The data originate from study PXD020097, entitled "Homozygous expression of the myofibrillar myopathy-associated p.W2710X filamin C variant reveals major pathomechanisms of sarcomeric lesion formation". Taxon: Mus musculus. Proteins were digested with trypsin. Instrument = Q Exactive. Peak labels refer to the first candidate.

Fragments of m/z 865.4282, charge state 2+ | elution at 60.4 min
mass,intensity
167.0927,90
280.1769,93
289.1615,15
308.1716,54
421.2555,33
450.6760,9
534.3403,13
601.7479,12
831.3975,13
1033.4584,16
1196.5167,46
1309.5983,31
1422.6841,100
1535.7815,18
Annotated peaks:
ion	m/z
y3+ +GGR	289.1615
y8+	831.3975
y10+ +SD	1033.4584
y11+ +Y	1196.5167
y12+ +I	1309.5983
y13+ +L	1422.6841
y14+ +I	1535.7815
b2+ +[Carbamidomethyl]-HI	308.1716
b3+ +L	421.2555
b4+ +I	534.3403
a1+	167.0927
a2+	280.1769
Possible sequences:
#1 [Carbamidomethyl]-HILIYSDVAQEDGGR (0.55)
#2 H[Carbamidomethyl]ILIYSDVAQEDGGR (0.35)
Positional isomers that this scan does not fully resolve.